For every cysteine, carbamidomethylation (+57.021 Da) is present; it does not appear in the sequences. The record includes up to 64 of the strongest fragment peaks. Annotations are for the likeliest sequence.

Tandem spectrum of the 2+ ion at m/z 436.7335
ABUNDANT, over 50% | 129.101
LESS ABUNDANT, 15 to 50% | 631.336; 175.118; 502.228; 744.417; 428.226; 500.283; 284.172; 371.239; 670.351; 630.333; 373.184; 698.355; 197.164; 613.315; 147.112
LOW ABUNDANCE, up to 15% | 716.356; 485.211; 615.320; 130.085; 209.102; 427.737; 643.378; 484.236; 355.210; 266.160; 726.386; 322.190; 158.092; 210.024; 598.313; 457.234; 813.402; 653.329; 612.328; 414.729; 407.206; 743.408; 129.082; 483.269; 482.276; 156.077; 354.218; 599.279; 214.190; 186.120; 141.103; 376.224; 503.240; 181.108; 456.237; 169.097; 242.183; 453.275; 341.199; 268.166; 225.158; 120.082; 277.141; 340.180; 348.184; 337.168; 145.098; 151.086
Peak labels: 175.118 y1 | 371.239 y3 | 500.283 y4 | 615.320 y5 | 716.356 y6 | 373.184 b3 | 502.228 b4 | 599.279 b5 | 698.355 b6 | 158.092 y1-NH3 | 354.218 y3-NH3 | 482.276 y4-H2O | 670.351 a6 | 428.226 prec-NH3^2+
Candidate peptides:
- RTDEPVR: 0.99
Modifications: none
Share of listed intensity explained: 34%
Backbone bonds with an ion: 6 of 6
Taxon: Mus musculus
Observed mass: 871.452 Da
Stretches of unproven order: none

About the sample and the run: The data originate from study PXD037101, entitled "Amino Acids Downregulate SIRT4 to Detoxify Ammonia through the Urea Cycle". The sample was sourced from Mus musculus. Experimental condition: material: liver; extract: carbamyl-lysine peptide immunoenrichment. Enzymatic digestion was performed using trypsin. These are HCD spectra acquired on Orbitrap Fusion Lumos.